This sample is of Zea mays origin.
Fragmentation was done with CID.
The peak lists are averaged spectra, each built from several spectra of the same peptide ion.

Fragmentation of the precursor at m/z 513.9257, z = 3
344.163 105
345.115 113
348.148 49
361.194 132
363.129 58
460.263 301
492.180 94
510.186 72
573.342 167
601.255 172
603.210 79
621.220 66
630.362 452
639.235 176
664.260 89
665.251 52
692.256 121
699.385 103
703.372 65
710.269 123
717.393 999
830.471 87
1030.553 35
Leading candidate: C[+57.0215]TTFEALSGLVWR
Confidence in the match: almost certain
Intensity explained: 86%; Order taken from the database: C1-T3, W12-R13
Fragment assignments: 361.19 is y2 | 460.26 is y3 | 573.34 is y4 | 630.36 is y5 | 717.39 is y6 | 830.47 is y7 | 1030.55 is y9 | 363.13 is b3 | 639.24 is b5 | 710.27 is b6 | 344.16 is y2-NH3 | 699.39 is y6-H2O | 345.12 is b3-H2O | 492.18 is b4-H2O | 621.22 is b5-H2O | 692.26 is b6-H2O | 348.15 is internal FEA